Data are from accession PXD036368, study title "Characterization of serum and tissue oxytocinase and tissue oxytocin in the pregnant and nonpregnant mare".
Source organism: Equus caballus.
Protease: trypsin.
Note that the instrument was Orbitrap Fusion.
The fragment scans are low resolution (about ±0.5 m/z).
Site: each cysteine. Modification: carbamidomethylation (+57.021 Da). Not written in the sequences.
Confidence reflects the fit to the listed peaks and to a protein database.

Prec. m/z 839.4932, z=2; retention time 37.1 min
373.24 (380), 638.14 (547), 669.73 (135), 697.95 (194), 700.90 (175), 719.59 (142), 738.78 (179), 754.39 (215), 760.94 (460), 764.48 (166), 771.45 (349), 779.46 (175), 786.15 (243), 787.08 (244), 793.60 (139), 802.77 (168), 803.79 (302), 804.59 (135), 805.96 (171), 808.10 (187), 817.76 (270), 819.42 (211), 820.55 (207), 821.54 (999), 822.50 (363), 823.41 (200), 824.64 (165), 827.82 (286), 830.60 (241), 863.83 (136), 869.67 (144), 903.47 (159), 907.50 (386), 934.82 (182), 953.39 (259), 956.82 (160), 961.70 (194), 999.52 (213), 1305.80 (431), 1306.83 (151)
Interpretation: GLLGPLKLDSPLTPEK - probable
Mods: none
Molecular formula: C77H132N18O23
Calculated mass: 1676.9713 Da
Matched intensity: 25%
Backbone bonds with an ion: 4 of 15
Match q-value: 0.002
Precursor neutral mass: 1676.972 Da
Order not fixed by the main ion series: G1-L3, G4-K7, L8-D9, S10-T13, P14-K16
Interpreted peaks: 373.24 = y3; 697.95 = y13 2+; 754.39 = y7-NH3 or y14 2+; 771.45 = y7; 830.60 = precursor-H2O 2+; 907.50 = b9; 999.52 = y9; 1305.80 = b13; 1306.83 = b13 iso1